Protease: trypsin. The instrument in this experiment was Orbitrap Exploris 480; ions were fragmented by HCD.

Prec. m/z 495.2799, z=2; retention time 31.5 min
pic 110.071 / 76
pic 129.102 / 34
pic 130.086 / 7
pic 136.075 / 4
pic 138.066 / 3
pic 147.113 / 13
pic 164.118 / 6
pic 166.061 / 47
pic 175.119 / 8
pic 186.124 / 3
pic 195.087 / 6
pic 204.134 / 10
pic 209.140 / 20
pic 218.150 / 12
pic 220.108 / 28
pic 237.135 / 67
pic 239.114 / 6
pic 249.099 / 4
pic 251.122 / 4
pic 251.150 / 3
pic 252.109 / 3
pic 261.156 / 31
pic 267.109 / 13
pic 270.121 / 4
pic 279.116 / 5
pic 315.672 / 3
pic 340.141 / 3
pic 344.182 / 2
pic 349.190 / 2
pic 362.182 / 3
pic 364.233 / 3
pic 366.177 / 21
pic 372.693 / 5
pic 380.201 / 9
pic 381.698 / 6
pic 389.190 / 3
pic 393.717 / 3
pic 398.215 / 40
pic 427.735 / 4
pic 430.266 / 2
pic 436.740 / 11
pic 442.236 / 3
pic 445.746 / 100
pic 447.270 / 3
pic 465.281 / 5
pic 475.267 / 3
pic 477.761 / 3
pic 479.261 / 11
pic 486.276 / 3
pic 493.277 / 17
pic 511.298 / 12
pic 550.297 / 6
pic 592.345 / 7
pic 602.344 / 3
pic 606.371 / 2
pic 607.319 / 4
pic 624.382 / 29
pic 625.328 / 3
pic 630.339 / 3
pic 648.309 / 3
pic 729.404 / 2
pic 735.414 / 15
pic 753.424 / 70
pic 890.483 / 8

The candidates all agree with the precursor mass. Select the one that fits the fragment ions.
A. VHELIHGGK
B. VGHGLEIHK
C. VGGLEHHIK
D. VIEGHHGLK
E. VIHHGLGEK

Option A. Matched fragment ions of the b and y series: 15 for A, 3 for B, 3 for C, 3 for D and 3 for E.

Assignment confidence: confident, 99%
Peak annotations: 147.113 is y1, 204.134 is y2, 261.156 is y3, 398.215 is y4, 511.298 is y5, 624.382 is y6, 753.424 is y7, 890.483 is y8, 445.746 is y8²⁺, 237.135 is b2, 366.177 is b3, 479.261 is b4, 592.345 is b5, 729.404 is b6, 393.717 is b7²⁺, 129.102 is y1-H2O, 130.086 is y1-NH3, 186.124 is y2-H2O, 735.414 is y7-H2O, 436.740 is y8-H2O²⁺, 209.140 is a2, 486.276 is parent-H2O²⁺, 195.087 is int HG, 239.114 is int HE-CO, 249.099 is int HE-H2O, 251.150 is int IH, 252.109 is int HGG, 267.109 is int HE, 364.233 is int LIH, 493.277 is int HELI, 110.071 is imm(H)